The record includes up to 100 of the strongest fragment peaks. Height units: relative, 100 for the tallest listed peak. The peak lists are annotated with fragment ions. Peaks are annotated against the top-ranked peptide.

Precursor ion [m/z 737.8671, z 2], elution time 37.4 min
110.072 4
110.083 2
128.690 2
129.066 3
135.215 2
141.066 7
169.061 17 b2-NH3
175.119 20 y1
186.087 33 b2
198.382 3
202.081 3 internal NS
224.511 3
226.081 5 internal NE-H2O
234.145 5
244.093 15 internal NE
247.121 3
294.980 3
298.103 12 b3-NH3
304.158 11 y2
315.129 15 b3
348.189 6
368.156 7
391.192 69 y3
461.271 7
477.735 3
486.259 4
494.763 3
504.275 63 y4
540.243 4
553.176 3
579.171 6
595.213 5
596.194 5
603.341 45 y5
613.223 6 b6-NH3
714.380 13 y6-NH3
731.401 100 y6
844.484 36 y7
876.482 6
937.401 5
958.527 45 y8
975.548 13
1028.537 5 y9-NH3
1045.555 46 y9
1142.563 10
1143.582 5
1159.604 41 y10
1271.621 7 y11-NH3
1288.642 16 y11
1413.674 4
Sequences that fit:
#1 ANENSNIQVLSER selected as M+1 (fairly confident, 90%)
Mods: none
Intensity explained: 83%
Bonds covered: 11 of 12
Protein match: Pre-mRNA 3'-end-processing factor FIP1 (FIP1L1, Q6UN15)
Residues: 332-344
Measured neutral mass: 1473.720 Da (M+1 peak)
Order not fixed by the main ion series: A1-N2

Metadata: The sample originates from Homo sapiens. The protease here was trypsin. Spectra were acquired by HCD fragmentation.